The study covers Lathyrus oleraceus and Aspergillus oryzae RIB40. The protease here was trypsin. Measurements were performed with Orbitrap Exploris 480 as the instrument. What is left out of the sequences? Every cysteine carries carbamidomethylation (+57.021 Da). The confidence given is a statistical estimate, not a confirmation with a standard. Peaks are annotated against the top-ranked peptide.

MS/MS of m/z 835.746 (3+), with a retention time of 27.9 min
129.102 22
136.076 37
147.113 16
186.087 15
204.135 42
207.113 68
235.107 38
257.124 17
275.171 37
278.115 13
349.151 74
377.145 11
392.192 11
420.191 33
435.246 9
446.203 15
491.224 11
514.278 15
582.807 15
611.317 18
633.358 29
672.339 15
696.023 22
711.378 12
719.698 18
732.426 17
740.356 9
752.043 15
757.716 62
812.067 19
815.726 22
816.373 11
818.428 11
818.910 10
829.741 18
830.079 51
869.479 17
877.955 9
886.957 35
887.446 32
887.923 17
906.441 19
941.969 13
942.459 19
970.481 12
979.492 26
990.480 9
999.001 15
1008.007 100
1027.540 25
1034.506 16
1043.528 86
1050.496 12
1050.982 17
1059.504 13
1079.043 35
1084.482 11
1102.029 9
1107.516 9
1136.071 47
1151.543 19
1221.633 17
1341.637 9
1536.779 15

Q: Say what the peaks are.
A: 129.102 = y1-H2O, 136.076 = imm. Y, 147.113 = y1, 186.087 = NA internal, 204.135 = y2, 207.113 = a2, 235.107 = b2, 257.124 = NAA internal, 275.171 = y3, 278.115 = YN internal, 349.151 = b3, 392.192 = a4, 420.191 = b4, 435.246 = y9++, 491.224 = b5, 514.278 = y11++, 582.807 = y12++, 611.317 = y13++, 633.358 = y7, 711.378 = y15++, 719.698 = y23+++, 732.426 = y8, 757.716 = y24+++, 812.067 = y25+++, 818.428 = y17++, 829.741 = p-H2O+++, 830.079 = p-NH3+++, 869.479 = y9, 877.955 = y18-H2O++, 886.957 = y18++, 941.969 = y19-H2O++, 942.459 = y19-NH3++, 970.481 = y20-H2O++, 979.492 = y20++, 999.001 = y21-H2O++, 1008.007 = y21++, 1027.540 = y11, 1034.506 = y22-H2O++, 1043.528 = y22++, 1050.496 = b22-H2O++, 1050.982 = b22-NH3++, 1059.504 = b22++, 1079.043 = y23++, 1084.482 = b11, 1107.516 = b23-NH3++, 1136.071 = y24++, 1151.543 = b24++, 1221.633 = y13, 1341.637 = b14, 1536.779 = y16

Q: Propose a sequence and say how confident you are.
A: AYNAAGGQHVDSIGHGTHVSGTIAGK
Confidence: almost certain, 99%